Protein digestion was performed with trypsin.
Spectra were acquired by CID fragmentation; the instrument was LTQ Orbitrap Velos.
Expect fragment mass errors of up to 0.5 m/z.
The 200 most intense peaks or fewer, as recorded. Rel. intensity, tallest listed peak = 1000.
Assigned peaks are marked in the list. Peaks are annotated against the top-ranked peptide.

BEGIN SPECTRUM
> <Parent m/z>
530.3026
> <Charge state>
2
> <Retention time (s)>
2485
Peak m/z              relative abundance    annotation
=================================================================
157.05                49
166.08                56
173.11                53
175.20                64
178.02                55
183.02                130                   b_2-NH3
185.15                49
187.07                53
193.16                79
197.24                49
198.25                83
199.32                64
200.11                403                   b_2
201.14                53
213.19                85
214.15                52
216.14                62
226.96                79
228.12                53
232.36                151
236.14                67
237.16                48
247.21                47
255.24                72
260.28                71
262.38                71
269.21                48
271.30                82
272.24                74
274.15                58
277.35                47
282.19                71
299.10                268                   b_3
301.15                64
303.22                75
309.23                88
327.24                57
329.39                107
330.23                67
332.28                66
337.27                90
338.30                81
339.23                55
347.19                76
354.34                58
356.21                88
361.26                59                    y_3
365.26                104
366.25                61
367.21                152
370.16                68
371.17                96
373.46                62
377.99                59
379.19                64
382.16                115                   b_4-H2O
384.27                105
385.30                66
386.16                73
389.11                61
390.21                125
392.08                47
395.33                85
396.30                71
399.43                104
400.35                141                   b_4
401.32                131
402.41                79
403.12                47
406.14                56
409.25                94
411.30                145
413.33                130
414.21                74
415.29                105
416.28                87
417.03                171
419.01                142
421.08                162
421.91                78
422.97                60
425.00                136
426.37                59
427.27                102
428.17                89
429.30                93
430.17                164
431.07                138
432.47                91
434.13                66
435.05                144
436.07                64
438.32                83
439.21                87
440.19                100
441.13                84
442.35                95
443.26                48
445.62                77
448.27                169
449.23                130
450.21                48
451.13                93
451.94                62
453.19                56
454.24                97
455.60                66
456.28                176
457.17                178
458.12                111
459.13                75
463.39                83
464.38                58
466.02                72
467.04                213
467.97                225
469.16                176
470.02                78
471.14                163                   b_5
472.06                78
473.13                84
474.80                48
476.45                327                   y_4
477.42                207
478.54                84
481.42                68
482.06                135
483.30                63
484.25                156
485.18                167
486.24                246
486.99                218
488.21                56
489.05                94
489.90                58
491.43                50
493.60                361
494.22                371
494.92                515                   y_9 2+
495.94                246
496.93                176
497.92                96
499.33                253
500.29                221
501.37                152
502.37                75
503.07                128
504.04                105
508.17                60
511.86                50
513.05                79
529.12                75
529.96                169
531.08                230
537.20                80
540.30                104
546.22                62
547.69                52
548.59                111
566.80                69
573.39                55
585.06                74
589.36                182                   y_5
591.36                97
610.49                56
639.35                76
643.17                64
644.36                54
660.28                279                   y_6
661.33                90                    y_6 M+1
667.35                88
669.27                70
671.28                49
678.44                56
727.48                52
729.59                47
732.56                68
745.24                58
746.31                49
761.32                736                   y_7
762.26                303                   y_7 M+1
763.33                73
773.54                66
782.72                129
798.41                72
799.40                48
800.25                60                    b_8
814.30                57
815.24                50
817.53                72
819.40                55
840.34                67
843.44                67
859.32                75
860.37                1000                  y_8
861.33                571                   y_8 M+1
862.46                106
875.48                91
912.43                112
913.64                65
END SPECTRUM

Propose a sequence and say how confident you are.
AQVTALDTLK - secure, 99%

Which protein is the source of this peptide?
Imelysin-like domain-containing protein (PP_0909, Q88PE1), residues 214 to 223.

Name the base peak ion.
That's y_8 at m/z 860.37, in other words the last 8 residues (VTALDTLK), charge 1+.